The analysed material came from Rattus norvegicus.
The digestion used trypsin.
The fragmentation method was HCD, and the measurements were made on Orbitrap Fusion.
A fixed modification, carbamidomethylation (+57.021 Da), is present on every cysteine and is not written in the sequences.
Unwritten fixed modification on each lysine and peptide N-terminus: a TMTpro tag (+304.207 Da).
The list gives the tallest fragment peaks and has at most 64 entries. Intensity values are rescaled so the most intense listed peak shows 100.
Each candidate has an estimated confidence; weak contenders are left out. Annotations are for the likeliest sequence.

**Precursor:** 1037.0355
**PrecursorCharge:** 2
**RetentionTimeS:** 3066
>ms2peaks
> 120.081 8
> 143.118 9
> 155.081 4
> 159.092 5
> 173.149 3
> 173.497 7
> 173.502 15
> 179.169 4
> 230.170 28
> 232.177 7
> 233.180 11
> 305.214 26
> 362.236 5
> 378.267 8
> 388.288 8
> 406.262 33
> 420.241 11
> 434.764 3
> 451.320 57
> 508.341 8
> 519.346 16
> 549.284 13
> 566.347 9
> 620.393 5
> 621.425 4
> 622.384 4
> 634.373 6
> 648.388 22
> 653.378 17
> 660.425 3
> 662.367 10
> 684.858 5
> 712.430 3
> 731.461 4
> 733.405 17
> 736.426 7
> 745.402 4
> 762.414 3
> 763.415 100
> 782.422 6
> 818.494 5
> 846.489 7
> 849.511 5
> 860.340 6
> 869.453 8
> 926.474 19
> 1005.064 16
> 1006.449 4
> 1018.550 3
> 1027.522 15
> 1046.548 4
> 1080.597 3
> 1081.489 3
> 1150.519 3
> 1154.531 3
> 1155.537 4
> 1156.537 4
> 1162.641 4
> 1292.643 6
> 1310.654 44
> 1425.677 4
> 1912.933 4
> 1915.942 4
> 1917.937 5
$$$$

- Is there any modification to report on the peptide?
  No, there is none to report.

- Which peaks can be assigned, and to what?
  451.320 = y(1), 566.347 = y(2), 653.378 = y(3), 782.422 = y(4), 869.453 = y(5), 926.474 = y(6), 1027.522 = y(7), 1310.654 = y(9), 1425.677 = y(10), 406.262 = b(1), 519.346 = b(2), 648.388 = b(3), 763.415 = b(4), 1046.548 = b(6), 1292.643 = y(9)-H2O, 745.402 = b(4)-H2O, 378.267 = a(1), 620.393 = a(3), 1018.550 = a(6), 159.092 = immonium W, 305.214 = intact tag

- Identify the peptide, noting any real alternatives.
  TLEDPWTGSESDK
Assignment confidence: 0.99
Could also be: nothing close